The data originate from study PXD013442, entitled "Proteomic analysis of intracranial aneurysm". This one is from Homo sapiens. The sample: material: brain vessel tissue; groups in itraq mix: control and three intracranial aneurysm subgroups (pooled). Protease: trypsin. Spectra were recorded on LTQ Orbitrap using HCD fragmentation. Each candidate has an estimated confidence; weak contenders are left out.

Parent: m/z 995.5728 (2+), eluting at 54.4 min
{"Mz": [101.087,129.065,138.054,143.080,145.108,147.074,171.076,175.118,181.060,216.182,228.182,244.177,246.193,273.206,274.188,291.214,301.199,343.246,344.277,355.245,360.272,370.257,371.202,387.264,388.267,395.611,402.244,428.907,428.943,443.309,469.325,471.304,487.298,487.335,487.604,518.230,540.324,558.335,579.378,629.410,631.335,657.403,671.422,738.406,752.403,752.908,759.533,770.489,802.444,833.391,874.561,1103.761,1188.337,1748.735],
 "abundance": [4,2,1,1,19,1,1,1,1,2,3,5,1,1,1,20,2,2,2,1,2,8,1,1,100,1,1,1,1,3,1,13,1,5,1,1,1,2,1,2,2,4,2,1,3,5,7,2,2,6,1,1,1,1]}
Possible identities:
1) (itraq4)-VVQC(cam)SDLGLDK(itraq4)VPK(itraq4) [99%]
Modified residues: an iTRAQ 4-plex tag on the N-terminus, carbamidomethylation on C4, an iTRAQ 4-plex tag on K11 and an iTRAQ 4-plex tag on K14; Molecular formula: C79[13C]9H152N21[15N]3O25S; Mass error: +0.8 ppm; Intensity explained: 80%; Bonds covered: 10 of 13; Source protein: Decorin (DCN, P07585); Position in protein: 64-77; Order taken from the database: S5-D6, L7-L9
What each peak is:
145.108: tag ion
216.182: a1
244.177: b1
273.206: y1-H2O
274.188: y1-NH3
291.214: y1
343.246: b2
370.257: y2-H2O
388.267: y2
443.309: a3
469.325: y3-H2O
471.304: b3
487.298: int. DK(itraq4)V
487.335: y3
558.335: int. GLDK(itraq4)
579.378: y8²⁺
631.335: b4
752.403: b11²⁺
752.908: b11²⁺ iso1
759.533: y4
833.391: b6
874.561: y5